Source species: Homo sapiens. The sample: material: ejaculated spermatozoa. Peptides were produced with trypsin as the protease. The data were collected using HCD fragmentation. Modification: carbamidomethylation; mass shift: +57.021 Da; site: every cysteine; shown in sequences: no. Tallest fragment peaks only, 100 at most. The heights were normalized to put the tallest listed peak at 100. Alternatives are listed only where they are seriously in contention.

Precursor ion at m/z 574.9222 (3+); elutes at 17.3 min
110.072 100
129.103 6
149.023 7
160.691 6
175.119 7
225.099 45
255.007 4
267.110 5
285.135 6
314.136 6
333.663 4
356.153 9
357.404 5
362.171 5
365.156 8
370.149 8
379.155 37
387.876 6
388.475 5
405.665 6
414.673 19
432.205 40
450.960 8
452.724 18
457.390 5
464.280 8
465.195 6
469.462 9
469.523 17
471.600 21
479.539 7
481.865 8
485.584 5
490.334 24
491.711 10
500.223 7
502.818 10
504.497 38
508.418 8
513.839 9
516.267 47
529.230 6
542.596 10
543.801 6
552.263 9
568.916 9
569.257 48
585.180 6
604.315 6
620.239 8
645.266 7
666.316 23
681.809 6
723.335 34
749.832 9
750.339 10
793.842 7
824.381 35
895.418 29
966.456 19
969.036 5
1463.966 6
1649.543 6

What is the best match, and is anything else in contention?
1) HSHEEHAATGPHPCR: 0.99

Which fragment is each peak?
110.072 = H immonium; 175.119 = y1; 225.099 = b2; 267.110 = HE internal; 285.135 = y4^2+; 333.663 = y5^2+; 362.171 = y6^2+; 370.149 = b6-H2O^2+; 379.155 = b6^2+; 405.665 = b7-H2O^2+; 414.673 = b7^2+; 432.205 = y3; 491.711 = b9-H2O^2+; 500.223 = y13^3+; 529.230 = b10^2+; 552.263 = y10^2+; 568.916 = prec-H2O^3+; 569.257 = y4; 620.239 = b5; 666.316 = y5; 723.335 = y6; 749.832 = y13^2+; 750.339 = y13^2+ M+1; 824.381 = y7; 895.418 = y8; 966.456 = y9